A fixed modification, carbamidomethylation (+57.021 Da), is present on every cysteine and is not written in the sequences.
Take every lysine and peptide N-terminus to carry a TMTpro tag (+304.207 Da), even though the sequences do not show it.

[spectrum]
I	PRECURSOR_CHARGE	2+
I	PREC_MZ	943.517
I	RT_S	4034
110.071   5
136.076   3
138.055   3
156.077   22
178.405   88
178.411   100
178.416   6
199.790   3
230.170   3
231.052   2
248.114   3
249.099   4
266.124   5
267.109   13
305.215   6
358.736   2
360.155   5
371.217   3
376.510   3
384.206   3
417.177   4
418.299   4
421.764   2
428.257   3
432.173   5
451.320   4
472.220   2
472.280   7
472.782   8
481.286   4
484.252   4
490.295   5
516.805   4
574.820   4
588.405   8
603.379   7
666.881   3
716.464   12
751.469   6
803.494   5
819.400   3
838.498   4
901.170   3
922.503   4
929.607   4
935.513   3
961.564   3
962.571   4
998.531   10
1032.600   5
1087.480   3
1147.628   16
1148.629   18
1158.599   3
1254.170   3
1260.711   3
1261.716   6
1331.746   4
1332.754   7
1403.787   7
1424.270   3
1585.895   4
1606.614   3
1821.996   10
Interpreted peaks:
156.077 → y(1)
484.252 → y(4)
490.295 → b(2)
603.379 → b(3)
716.464 → b(4)
803.494 → b(5)
961.564 → b(7)
1032.600 → b(8)
1147.628 → b(9)
1260.711 → b(10)
1331.746 → b(11)
266.124 → y(2)-H2O
267.109 → y(2)-NH3
472.280 → b(2)-H2O
110.071 → Imm-H
305.215 → tag ion
962.571 → b(7) isotope
1148.629 → b(9) isotope
1332.754 → b(11) isotope
Peptide: GQILSSAADIAATVQH (prob. 0.99)
Chemical formula: C75[13C]7H137N21[15N]2O27; Calculated mass: 1885.0230 Da; Bonds covered: 11 of 15; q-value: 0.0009; Observed mass: 1885.019 Da; Termini: one end was not made by the enzyme; Residues the ladder does not order: G1-Q2, S6-A7, T13-Q15

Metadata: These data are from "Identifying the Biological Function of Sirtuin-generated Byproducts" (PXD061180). Source organism: Homo sapiens. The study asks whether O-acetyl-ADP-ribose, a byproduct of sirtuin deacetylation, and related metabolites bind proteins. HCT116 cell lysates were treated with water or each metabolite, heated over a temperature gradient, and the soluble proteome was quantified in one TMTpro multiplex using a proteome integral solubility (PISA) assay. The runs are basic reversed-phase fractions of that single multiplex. The sample: strain: HCT116; material: cell lysate; extract: soluble fraction after 48-58 °C heat gradient; multiplexed treatments: water control, O-acetyl-ADP-ribose, ADP-ribose, nicotinamide, NAD, AMP (1 mM each). The protein sample was treated with trypsin for digestion. How were the spectra acquired? On Orbitrap Fusion Lumos, using HCD.